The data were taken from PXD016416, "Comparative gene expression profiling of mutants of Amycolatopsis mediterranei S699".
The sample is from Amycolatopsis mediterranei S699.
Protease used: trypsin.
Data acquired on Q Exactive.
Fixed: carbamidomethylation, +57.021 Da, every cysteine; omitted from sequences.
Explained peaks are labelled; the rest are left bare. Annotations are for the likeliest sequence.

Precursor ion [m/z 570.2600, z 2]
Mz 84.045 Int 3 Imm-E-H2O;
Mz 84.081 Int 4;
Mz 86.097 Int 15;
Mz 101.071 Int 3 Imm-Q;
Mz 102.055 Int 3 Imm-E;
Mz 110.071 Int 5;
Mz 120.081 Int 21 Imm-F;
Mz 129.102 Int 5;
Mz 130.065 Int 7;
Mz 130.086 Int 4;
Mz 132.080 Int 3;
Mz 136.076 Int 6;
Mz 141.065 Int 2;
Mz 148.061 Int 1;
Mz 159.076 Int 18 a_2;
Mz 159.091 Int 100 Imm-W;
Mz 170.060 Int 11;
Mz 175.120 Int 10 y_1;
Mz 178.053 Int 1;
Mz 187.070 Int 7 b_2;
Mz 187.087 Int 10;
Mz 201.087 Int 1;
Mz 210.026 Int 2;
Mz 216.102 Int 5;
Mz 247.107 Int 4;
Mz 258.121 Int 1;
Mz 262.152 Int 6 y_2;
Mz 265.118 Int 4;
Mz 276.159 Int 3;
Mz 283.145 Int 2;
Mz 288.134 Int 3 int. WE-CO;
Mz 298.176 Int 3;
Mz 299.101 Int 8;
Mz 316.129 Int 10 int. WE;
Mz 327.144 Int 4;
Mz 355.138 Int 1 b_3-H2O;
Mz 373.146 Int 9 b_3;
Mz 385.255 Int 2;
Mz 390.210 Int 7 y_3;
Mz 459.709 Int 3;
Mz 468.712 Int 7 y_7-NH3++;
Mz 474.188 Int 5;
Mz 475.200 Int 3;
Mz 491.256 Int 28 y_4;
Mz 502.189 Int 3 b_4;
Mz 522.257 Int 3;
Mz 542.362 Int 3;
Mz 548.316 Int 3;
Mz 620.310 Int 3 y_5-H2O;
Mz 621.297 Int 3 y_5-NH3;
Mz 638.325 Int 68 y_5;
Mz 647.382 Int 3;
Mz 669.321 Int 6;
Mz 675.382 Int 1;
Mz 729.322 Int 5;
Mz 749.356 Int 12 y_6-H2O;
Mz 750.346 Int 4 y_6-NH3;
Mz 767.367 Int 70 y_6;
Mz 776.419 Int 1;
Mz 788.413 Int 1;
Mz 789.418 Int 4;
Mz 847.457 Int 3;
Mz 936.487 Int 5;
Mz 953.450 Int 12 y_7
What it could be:
#1 DAWEFTQSR (prob. 0.99)
Modified residues: none
Elemental formula: C50H70N14O17
Calculated monoisotopic mass: 1138.5043 Da
Mass error: +1.0 ppm
Share of listed intensity explained: 71%
Bond coverage: 7 of 8
Source protein: UDP-glucose 4-epimerase (RAM_12280, A0A9R0U7S7)
Precursor neutral mass: 1138.505 Da